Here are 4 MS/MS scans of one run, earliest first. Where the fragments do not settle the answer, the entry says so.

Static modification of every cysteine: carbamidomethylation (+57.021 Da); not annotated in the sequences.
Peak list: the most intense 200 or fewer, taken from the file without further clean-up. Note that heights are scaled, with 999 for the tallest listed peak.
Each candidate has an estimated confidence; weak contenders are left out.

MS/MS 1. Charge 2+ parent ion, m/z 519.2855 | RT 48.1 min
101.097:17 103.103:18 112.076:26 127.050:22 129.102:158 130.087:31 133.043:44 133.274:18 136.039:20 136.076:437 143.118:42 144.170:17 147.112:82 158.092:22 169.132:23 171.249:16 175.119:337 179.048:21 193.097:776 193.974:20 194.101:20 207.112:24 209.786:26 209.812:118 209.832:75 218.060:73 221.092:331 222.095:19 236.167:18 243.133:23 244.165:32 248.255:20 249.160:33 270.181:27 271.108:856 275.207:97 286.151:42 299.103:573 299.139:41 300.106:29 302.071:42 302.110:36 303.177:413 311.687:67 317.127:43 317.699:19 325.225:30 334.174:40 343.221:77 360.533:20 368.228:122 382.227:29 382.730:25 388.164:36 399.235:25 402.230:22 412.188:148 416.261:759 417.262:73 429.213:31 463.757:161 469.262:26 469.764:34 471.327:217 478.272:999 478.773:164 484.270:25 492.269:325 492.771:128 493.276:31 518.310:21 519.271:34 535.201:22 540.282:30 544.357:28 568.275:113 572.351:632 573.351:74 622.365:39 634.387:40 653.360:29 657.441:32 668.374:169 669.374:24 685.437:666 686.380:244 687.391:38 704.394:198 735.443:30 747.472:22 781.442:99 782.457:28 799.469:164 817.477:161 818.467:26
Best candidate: no peptide assigned

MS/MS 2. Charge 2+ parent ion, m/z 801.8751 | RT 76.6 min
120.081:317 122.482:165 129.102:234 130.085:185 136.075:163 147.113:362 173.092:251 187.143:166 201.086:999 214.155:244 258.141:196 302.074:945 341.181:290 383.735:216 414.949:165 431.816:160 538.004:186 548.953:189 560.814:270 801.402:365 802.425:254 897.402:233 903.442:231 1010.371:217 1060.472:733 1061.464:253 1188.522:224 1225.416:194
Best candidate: AELTQYMQEYAQK - 90%
Bond coverage: 5 of 12
Species: Liquorilactobacillus hordei
What each peak is:
* 147.113 = y1
* 897.402 = y7
* 1060.472 = y8
* 1188.522 = y9
* 201.086 = b2
* 129.102 = y1-H2O
* 130.085 = y1-NH3
* 258.141 = y2-NH3
* 173.092 = a2
* 136.075 = imm(Y)

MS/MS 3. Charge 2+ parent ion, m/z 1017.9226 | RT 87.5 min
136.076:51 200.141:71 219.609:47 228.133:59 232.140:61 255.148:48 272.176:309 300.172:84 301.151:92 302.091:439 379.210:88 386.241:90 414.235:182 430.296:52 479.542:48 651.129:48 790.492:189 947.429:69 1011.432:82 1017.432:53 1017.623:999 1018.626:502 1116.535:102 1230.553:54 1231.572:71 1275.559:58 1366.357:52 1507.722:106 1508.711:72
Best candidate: WIESDEYTGPDM[+15.9949]TDFGR - 80% / something unlisted - 20%
What each peak is:
* 232.140 = y2
* 379.210 = y3
* 1011.432 = y9
* 300.172 = b2
* 272.176 = a2
* 136.076 = imm(Y)

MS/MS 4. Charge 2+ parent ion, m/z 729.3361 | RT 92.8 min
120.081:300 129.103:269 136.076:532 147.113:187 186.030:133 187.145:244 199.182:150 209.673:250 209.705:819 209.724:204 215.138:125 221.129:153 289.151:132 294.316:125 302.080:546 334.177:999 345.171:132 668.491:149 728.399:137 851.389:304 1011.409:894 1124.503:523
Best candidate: YGILCAM[+15.9949]DEEIK - 90%
Bond coverage: 4 of 11
Species: Liquorilactobacillus hordei
What each peak is:
* 147.113 = y1
* 851.389 = y7
* 1011.409 = y8
* 1124.503 = y9
* 334.177 = b3
* 129.103 = y1-H2O
* 136.076 = imm(Y)

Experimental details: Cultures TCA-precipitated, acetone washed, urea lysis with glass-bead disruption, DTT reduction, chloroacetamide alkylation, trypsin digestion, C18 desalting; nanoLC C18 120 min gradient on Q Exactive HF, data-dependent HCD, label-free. Recorded for this sample: organism: Liquorilactobacillus hordei; strain: TMW 1.1822; material: whole culture cells; treatment: none (single culture); time: 10 hour; medium: water kefir medium. Digested with trypsin. Peptides were fragmented with HCD and the spectra were recorded on Q Exactive HF.